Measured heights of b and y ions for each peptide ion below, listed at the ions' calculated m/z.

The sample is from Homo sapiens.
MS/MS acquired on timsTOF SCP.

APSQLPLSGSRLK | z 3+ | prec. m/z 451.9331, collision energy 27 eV
324.195 43 y6^2+
384.188 62 b4
429.264 100 y8^2+
497.272 57 b5
503.330 53 y4
560.352 87 y5
593.351 60 y11^2+
594.325 5 b6
641.878 76 y12^2+
647.383 68 y6
760.468 54 y7
857.520 68 y8
970.604 32 y9

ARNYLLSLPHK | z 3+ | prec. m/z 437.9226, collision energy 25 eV
342.188 62 b3
381.224 37 y3
494.309 37 y4
505.252 25 b4
581.341 100 y5
618.336 45 b5
694.425 32 y6
818.452 23 b7

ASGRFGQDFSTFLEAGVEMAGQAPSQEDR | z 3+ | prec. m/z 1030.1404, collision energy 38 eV
731.332 44 y6
802.369 60 y7
807.881 100 b15^2+
836.392 28 b16^2+
885.926 90 b17^2+
950.447 34 b18^2+
987.449 29 y9
1058.486 62 y10
1179.545 73 b23^2+
1318.569 99 y12

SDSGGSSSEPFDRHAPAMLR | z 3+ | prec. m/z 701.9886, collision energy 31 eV
491.173 100 b6
578.205 32 b7
587.333 48 y5
655.843 85 y11^2+
720.364 42 y12^2+
763.880 67 y13^2+
807.396 71 y14^2+
907.934 58 y17^2+

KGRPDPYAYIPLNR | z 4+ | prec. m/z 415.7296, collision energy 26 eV
289.162 59 y2
326.182 54 b6^2+
342.225 37 b3
402.246 48 y3
407.714 36 b7^2+
443.233 53 b8^2+
499.299 100 y4
524.764 52 b9^2+
554.305 44 b5
612.383 43 y5
885.458 25 b8

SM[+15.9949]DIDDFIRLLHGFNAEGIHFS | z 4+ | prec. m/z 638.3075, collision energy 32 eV
253.118 100 y2
560.283 89 y5
689.325 73 y6
760.362 83 y7
1078.495 47 y10
1335.661 82 b11

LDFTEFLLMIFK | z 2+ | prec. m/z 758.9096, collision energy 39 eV
229.118 100 b2
294.181 55 y2
376.187 40 b3
407.265 36 y3
477.234 45 b4
538.306 72 y4
606.277 42 b5
651.390 38 y5
753.345 75 b6
764.474 73 y6
866.429 64 b7
911.542 60 y7
979.513 67 b8
1040.585 52 y8
1141.633 31 y9
1288.701 30 y10

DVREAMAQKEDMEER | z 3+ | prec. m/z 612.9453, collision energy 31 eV
451.213 47 b8^2+
564.245 45 y4
571.283 47 b5
702.324 100 b6
773.361 56 b7
808.314 64 y6
901.420 14 b8
936.409 66 y7

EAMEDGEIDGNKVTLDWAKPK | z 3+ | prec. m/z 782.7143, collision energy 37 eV
201.087 29 b2
244.166 27 y2
332.127 25 b3
372.261 34 y3
443.298 25 y4
461.170 25 b4
479.771 33 y8^2+
529.306 35 y9^2+
576.197 40 b5
593.353 35 y10^2+
629.377 87 y5
633.218 16 b6
645.269 38 b12^2+
650.375 31 y11^2+
678.885 51 y12^2+
694.804 24 b13^2+
736.399 100 y13^2+
744.404 40 y6
762.261 19 b7
792.941 68 y14^2+
857.462 52 y15^2+
857.488 37 y7
859.383 15 b16^2+
875.345 9 b8
885.973 48 y16^2+
943.486 77 y17^2+
958.536 53 y8
987.941 24 b18^2+
990.372 20 b9
1008.008 49 y18^2+
1057.604 6 y9
1073.528 35 y19^2+
1100.515 14 b20^2+
1161.436 21 b11
1185.699 12 y10
1289.531 22 b12
1471.790 24 y13

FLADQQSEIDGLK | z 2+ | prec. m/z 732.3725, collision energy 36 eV
261.160 95 b2
317.218 41 y3
332.197 78 b3
432.245 100 y4
447.224 83 b4
545.329 73 y5
575.282 73 b5
674.372 47 y6
703.341 42 b6
761.404 90 y7
889.463 44 y8
1017.521 71 y9
1132.548 64 y10
1147.527 48 b10
1203.585 87 y11
1204.548 53 b11

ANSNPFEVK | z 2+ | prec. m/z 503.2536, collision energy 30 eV
246.181 54 y2
273.119 51 b3
375.224 45 y3
387.162 34 b4
484.215 17 b5
522.292 56 y4
619.345 100 y5
631.283 20 b6
733.388 54 y6
820.420 64 y7
859.394 39 b8
934.463 30 y8

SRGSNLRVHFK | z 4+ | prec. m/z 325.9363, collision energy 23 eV
244.140 36 b2
294.181 100 y2
301.162 25 b3
343.708 42 y5^2+
386.215 45 b7^2+
388.194 14 b4
400.250 36 y6^2+
431.240 17 y3
457.272 29 y7^2+
502.237 34 b5
504.278 25 b9^2+
530.309 23 y4
615.321 30 b6
686.410 16 y5

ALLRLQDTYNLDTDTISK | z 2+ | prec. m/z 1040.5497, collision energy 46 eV
448.277 100 y4
454.314 78 b4
664.351 39 y6
779.378 56 y7
810.483 72 b7
911.531 46 b8
1074.594 47 b9